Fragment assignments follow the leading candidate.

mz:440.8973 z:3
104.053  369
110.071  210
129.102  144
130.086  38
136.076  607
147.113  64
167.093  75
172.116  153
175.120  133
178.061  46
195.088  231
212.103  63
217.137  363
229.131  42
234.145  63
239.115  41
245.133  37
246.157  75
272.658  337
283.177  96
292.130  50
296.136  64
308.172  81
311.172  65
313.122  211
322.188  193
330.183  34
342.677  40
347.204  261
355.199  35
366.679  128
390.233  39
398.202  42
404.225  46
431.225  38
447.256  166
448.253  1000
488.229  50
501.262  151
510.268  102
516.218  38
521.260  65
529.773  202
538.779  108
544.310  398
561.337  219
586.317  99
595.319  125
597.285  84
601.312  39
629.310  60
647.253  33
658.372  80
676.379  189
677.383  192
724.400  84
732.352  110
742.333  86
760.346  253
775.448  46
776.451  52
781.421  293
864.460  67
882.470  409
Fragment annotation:
ion	m/z
immonium M	104.053
immonium H	110.071
immonium Y	136.076
int GH-CO	167.093
y(1)	175.120
int GH	195.088
a(2)	217.137
y(2)-NH3	229.131
int HT	239.115
b(2)	245.133
y(2)	246.157
y(5)-NH3 2+	272.658
int GHT	296.136
int IGH	308.172
y(3)	347.204
y(4)-NH3	431.225
y(4)	448.253
y(9)-H2O 2+	501.262
y(9) 2+	510.268
y(10)-H2O 2+	529.773
y(10) 2+	538.779
y(5)-NH3	544.310
y(5)	561.337
y(11)-H2O 2+	586.317
y(11) 2+	595.319
b(6)	597.285
y(6)	724.400
a(7)	732.352
b(7)-H2O	742.333
b(7)	760.346
y(7)	781.421
y(8)-H2O	864.460
y(8)	882.470
Leading candidate: MIGHTGYITTAR (confidence 0.99)
PTMs: none | Theoretical neutral mass: 1319.6656 Da | Mass error: +3.4 ppm | Backbone bonds with an ion: 11 of 11 | Organism: Methanococcus maripaludis | Precursor neutral mass: 1319.670 Da | Order not shown by the fragments: none
Another precursor seems to contribute: AIHPVTGVPGGVSK [z=3] - y(1) 147.113, y(2) 234.145, b(3) 322.188, y(4) 390.233, y(5) 447.256, b(7) 676.379, b(8) 775.448

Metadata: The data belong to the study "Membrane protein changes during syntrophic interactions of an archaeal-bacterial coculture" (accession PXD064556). Organisms in this study: Nitratidesulfovibrio vulgaris str. Hildenborough and Methanococcus maripaludis S2. Protease for the digest: trypsin. Spectra were acquired by HCD fragmentation; the instrument was Orbitrap Exploris 480.